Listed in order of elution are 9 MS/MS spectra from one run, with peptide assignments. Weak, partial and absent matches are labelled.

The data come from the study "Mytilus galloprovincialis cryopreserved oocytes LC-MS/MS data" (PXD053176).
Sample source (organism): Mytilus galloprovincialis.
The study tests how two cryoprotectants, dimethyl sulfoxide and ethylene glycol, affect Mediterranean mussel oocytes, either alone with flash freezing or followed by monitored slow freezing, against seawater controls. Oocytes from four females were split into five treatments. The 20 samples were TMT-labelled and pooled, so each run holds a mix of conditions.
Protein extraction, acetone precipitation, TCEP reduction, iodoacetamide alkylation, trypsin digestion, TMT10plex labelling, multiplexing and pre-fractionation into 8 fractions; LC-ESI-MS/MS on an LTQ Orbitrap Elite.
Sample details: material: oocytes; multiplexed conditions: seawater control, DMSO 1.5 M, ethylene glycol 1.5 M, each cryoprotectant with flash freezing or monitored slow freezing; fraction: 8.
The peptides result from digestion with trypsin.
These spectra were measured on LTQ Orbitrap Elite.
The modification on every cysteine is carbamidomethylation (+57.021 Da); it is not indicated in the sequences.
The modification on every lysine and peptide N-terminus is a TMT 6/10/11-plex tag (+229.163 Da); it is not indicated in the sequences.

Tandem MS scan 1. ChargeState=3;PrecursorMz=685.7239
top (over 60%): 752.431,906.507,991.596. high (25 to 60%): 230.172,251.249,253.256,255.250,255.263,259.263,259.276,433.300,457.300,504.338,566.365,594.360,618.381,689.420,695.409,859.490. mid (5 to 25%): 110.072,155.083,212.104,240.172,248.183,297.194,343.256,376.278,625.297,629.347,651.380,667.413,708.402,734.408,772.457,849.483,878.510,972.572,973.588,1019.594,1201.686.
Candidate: LNHTGPGILSM(+15.99)ANAGK
Conf.: 0.99
Peak labels:
imm(H)	110.072
int(GP)	155.083
int(GPG)	212.104
intact tag	230.172
b1+	343.256
y1+	376.278
y2+	433.300
b2+	457.300
y3+	504.338
a3+	566.365
b3+	594.360
y4+	618.381
a4+	667.413
y5+	689.420
b4+	695.409
b5+	752.431
y6-CH4SO+	772.457
b6+	849.483
y7-CH4SO+	859.490
a7+	878.510
b7+	906.507
y8-CH4SO+	972.572
a8+	991.596
b8+	1019.594

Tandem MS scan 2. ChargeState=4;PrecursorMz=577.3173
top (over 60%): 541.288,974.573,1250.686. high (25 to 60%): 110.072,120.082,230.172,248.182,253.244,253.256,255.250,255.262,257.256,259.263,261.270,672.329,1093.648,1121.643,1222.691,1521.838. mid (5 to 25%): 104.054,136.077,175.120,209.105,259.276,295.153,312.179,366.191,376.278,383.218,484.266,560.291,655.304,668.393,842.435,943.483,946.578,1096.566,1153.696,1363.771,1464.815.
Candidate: TNDGKFEITGIMGTAHR
Conf.: 0.99
Peak labels:
imm(M)	104.054
imm(H)	110.072
imm(F)	120.082
y1+	175.120
int(AH)	209.105
intact tag	230.172
y2-NH3+	295.153
y2+	312.179
y3-NH3+	366.191
y3+	383.218
y4+	484.266
y5+	541.288
b3+	560.291
y6-NH3+	655.304
y6+	672.329
y8+	842.435
y9+	943.483
a5+	946.578
b5+	974.573
a6+	1093.648
b6+	1121.643
a7+	1222.691
b7+	1250.686
b8+	1363.771
b9+	1464.815
b10+	1521.838

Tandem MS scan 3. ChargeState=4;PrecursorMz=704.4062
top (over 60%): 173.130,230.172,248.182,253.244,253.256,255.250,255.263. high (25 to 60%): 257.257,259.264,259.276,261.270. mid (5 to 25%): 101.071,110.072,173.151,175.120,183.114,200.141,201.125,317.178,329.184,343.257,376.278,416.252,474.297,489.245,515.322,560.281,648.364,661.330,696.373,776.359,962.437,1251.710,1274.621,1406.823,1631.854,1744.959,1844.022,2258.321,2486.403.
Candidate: TLQVEGNRAKLAIWDTAGQER
Conf.: 0.90
Peak labels:
imm(Q)	101.071
y1+	175.120
intact tag	230.172
y4+	489.245
y5+	560.281
y6+	661.330
y7+	776.359
y8+	962.437

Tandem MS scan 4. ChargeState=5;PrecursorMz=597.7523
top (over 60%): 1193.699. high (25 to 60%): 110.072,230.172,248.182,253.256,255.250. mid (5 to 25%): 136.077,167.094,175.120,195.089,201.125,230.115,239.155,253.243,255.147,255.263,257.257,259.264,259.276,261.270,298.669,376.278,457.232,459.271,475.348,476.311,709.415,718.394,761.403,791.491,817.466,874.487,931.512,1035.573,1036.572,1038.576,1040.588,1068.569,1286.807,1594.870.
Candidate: QTTSNLGHLQKPSIQALIHGLNR
Conf.: 0.90
Peak labels:
imm(H)	110.072
y1+	175.120
intact tag	230.172
y5++	298.669
y6+	709.415
b5+	761.403
b6+	874.487
b7+	931.512
b8+	1068.569

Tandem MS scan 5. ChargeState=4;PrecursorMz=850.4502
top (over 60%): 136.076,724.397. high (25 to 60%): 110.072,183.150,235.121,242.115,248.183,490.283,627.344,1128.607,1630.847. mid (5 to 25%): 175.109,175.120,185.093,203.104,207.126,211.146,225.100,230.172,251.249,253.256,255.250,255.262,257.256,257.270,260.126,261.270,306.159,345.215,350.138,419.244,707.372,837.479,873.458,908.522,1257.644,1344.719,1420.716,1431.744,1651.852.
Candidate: TTGIVLDSGDGVSHTVPIYEGYALPHAIMR
Conf.: 0.90
Peak labels:
imm(H)	110.072
imm(Y)	136.076
y1+	175.120
int(PI-CO)	183.150
int(PH-CO)	207.126
int(PI)	211.146
int(SH)	225.100
intact tag	230.172
int(PH)	235.121
y2+	306.159
int(YEG)	350.138
y3+	419.244
y4+	490.283
y5+	627.344
y6-NH3+	707.372
y6+	724.397
y7+	837.479
y8+	908.522
y10+	1128.607
y11+	1257.644
b12+	1344.719
y12+	1420.716
b13+	1431.744
y14+	1630.847
b15-H2O+	1651.852

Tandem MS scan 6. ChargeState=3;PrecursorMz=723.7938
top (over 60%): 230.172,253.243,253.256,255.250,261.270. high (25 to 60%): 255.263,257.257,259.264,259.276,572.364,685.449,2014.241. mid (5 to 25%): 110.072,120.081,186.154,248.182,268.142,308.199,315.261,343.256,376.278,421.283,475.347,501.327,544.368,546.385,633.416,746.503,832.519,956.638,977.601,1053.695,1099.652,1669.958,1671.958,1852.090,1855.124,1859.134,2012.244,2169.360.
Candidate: LTGALFQRPPLISAVK
Conf.: 0.99
Peak labels:
imm(F)	120.081
intact tag	230.172
int(PPL)	308.199
a1+	315.261
b1+	343.256
y1+	376.278
int(PPLI)	421.283
y2+	475.347
b3+	501.327
a4+	544.368
y3+	546.385
b4+	572.364
y4+	633.416
b5+	685.449
y5+	746.503
b6+	832.519
y7+	956.638
y8+	1053.695
b8-NH3+	1099.652
parent+	2169.360

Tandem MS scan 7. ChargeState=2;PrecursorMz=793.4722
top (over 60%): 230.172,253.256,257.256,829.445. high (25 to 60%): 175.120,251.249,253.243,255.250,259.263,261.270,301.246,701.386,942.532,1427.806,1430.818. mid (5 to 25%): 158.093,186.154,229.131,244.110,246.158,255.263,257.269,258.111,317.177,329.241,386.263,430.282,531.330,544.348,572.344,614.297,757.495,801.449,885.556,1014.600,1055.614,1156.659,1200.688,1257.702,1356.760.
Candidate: VGWEQLLTAIAR
Conf.: 0.99
Peak labels:
y1-NH3+	158.093
y1+	175.120
y2-NH3+	229.131
intact tag	230.172
y2+	246.158
a1+	301.246
b1+	329.241
b2+	386.263
y4+	430.282
y5+	531.330
a3+	544.348
b3+	572.344
b4+	701.386
y7+	757.495
a5+	801.449
b5+	829.445
y8+	885.556
b6+	942.532
y9+	1014.600
b7+	1055.614
b8+	1156.659
y10+	1200.688
y11+	1257.702

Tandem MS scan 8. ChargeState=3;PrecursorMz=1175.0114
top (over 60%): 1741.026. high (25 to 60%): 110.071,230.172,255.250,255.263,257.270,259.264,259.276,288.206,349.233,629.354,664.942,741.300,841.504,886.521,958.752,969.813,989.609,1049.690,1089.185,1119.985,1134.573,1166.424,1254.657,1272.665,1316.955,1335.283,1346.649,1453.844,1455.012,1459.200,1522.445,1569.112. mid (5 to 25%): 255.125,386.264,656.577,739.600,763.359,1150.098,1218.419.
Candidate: GVQDIVSGEGTHFLIPWVQKPIIFDIR
Conf.: 0.60
Peak labels:
imm(H)	110.071
intact tag	230.172
y2+	288.206
b2+	386.264
b4+	629.354
b6+	841.504
b11-H2O+	1254.657
b11+	1272.665
y12+	1741.026

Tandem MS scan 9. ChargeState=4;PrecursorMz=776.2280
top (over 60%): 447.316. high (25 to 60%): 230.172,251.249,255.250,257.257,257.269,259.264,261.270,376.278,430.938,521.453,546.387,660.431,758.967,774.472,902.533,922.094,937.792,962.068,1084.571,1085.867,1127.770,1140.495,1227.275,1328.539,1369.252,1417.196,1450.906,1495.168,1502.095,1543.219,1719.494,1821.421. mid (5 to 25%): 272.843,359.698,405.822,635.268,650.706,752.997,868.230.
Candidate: IGLFGGAGVGKTVLIMELINNVAK
Conf.: 0.90
Peak labels:
intact tag	230.172
y1+	376.278
y2+	447.316
y3+	546.387
b4+	660.431
b12++	758.967
b6+	774.472
b8+	902.533